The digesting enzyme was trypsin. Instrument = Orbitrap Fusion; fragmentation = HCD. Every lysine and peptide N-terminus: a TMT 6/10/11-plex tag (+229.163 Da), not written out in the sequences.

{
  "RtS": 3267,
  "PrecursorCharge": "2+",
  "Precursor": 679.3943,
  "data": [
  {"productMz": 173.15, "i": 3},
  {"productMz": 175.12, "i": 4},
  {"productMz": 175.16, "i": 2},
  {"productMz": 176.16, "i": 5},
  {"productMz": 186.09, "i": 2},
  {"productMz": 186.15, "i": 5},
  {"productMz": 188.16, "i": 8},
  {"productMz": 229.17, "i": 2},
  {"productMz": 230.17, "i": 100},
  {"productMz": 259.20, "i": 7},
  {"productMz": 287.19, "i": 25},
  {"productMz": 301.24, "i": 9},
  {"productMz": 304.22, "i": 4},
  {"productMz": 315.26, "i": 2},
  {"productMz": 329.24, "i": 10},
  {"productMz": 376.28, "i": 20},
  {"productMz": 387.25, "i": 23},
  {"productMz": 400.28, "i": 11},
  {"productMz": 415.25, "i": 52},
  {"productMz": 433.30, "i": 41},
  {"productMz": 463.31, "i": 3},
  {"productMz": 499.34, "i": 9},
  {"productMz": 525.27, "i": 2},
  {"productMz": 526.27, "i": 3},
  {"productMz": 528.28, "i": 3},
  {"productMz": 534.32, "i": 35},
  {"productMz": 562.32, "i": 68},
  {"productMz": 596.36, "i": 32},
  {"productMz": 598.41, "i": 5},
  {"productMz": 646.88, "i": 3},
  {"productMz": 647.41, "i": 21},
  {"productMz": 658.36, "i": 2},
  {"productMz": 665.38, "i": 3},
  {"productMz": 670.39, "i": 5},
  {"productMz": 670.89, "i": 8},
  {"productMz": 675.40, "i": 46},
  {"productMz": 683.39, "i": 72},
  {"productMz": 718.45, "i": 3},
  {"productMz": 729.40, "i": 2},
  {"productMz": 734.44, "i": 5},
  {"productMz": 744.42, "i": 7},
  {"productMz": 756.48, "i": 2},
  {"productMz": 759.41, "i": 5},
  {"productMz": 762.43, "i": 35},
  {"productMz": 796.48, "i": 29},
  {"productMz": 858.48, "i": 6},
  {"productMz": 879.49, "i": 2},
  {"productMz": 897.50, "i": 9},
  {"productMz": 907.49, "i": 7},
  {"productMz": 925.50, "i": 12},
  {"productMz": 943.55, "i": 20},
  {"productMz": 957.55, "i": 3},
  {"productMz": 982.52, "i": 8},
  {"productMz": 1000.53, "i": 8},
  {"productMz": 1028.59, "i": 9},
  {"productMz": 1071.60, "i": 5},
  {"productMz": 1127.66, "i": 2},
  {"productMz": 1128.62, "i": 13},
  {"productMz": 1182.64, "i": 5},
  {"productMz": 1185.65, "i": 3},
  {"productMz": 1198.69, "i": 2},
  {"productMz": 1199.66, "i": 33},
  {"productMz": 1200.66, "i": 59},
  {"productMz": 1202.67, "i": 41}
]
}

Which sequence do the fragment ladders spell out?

The uncharged mass of the precursor at m/z 679.3943 (2+) is 1356.774 Da.

y series from the C-terminal end, starting value H2O + H+ (19.018):
y1 376.28: +357.26 = K(+229.16)
y2 433.30: +57.02 = G
y3 596.36: +163.06 = Y
y4 683.39: +87.03 = S
y5 796.48: +113.09 = L/I
y6 943.55: +147.07 = F
y7 1071.60: +128.05 = Q
Step from the final y ion to the whole peptide (MH+): 286.18 = G with the terminal +229.16

We read the b series from the N-terminus, starting from a proton (1.007):
b1 287.19: +286.18 = G with the terminal +229.16
b2 415.25: +128.06 = Q
b3 562.32: +147.07 = F
b4 675.40: +113.08 = L/I
b5 762.43: +87.03 = S
b6 925.50: +163.07 = Y
b7 982.52: +57.02 = G
Taking water and the last b ion from MH+ leaves 357.25 = K(+229.16)

This spectrum was matched to GQFISYGK, which has a computed mass of 1356.781 Da. Telling L from I takes more than these masses.

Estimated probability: 99%
Peak annotations:
y1	376.28
y2	433.30
y3	596.36
y4	683.39
y5	796.48
y6	943.55
y7	1071.60
b1	287.19
b2	415.25
b3	562.32
b4	675.40
b5	762.43
b6	925.50
b7	982.52
y4-H2O	665.38
b5-H2O	744.42
b6-H2O	907.49
a1	259.20
a2	387.25
a3	534.32
a4	647.41
a5	734.44
a6	897.50
parent-H2O^2	670.39
parent-NH3^2	670.89
cleaved tag	230.17
Looks chimeric with: VAVVTGAGAGLGR, 2+, precursor 678.91. Ions: y1 175.12, b2 400.28, b3 499.34, b4 598.41, y8 658.36, b6 756.48, y9 759.41, y10 858.48, y11 957.55, y12 1028.59